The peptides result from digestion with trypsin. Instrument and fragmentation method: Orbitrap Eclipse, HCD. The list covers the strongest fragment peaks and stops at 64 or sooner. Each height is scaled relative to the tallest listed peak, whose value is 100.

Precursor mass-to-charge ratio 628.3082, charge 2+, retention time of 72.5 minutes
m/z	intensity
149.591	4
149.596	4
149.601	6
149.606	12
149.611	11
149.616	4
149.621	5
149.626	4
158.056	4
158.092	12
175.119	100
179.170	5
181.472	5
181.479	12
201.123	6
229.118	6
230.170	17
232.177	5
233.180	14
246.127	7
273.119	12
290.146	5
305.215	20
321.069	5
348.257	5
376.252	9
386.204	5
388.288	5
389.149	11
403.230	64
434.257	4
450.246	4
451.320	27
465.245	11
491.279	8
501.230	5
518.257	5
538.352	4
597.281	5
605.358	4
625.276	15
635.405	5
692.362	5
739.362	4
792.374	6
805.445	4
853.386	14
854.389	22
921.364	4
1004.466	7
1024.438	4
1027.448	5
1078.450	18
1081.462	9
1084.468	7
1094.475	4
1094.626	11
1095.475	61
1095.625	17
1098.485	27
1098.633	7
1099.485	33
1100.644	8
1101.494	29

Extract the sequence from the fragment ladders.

Converting the precursor at m/z 628.3082 (2+) to neutral mass gives 1254.602 Da.

Reading from the C-terminal end, the y series starts at water plus a proton (19.018):
y1 175.119: +156.101 = R
y2 290.146: +115.027 = D
y3 403.230: +113.084 = L/I
y4 518.257: +115.027 = D
Remaining mass between the last y ion and MH+: 737.35 = an open gap

Reading the b ions from the N-terminus, with a proton (1.007) as the start:
b1 465.245: +464.238 = C(+57.02) with the terminal +304.21
b2 625.276: +160.031 = C(+57.02)
b4 853.386: +228.110 = a gap (could be D + L/I, or E + V, or M + P, in either order)
Delta mass, final b ion to full peptide (MH+ minus water): 384.21 = an open gap

From b 625.276, y 518.257 and the neutral mass: 113.08 = L/I

Assigned peptide (tmtpro)-C(cam)C(cam)IDLDR, theoretical mass 1254.602 Da. These steps cannot tell L from I.

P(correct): 99%
Marked peaks: y1 +R = 175.119, y2 +D = 290.146, y3 +L = 403.230, y4 +D = 518.257, b1 +(tmtpro)-C(cam) = 465.245, b2 +C(cam) = 625.276, b4 +ID = 853.386, y1-NH3 = 158.092, y2-NH3 = 273.119, y3-NH3 = 386.204, y4-NH3 = 501.230, a2 = 597.281, internal-C(cam)ID = 389.149, cleaved tag = 305.215